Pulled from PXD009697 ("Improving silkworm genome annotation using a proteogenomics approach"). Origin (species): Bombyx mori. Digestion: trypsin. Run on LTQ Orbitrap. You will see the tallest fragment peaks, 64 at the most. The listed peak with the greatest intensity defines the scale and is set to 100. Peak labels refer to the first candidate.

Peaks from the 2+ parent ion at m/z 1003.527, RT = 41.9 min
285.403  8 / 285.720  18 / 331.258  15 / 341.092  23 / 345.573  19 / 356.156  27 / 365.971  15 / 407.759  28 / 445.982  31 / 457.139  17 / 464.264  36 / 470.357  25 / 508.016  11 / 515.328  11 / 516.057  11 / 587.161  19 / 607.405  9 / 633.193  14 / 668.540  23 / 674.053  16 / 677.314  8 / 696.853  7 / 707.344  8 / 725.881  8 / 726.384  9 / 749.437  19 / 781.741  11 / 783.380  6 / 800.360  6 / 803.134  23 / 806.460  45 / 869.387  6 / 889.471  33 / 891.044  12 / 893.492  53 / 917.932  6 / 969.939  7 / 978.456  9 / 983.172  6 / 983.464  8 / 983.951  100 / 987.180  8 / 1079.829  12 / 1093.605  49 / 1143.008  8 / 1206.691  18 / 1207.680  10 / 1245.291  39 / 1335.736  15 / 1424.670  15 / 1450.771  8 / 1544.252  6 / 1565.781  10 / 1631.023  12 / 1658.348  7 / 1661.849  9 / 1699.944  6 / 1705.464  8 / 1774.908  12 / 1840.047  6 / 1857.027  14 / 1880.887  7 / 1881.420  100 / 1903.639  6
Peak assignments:
y_5: 515.328
y_7 +PH: 749.437
y_8 +G: 806.460
y_9 +S: 893.492
y_11 +SL: 1093.605
y_12 +I: 1206.691
y_13 +Q[+0.9840]: 1335.736
y_14 +D: 1450.771
y_14++: 725.881
y_15 +D: 1565.781
y_17++ +LV: 889.471
b_7: 800.360
b_16: 1661.849
b_17 +I: 1774.908
b_9-NH3: 983.464
y_14++ M+1: 726.384
Suggested sequence: IDLVDDQ[+0.9840]ISLSGPHGIIGR
Probability: 0.99
Elemental formula: C87H144N24O30 | Monoisotopic mass: 2005.0480 Da | Intensity explained: 27% | Cleavages seen: 12 of 18 | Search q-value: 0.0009 | Measured neutral mass: 2005.039 Da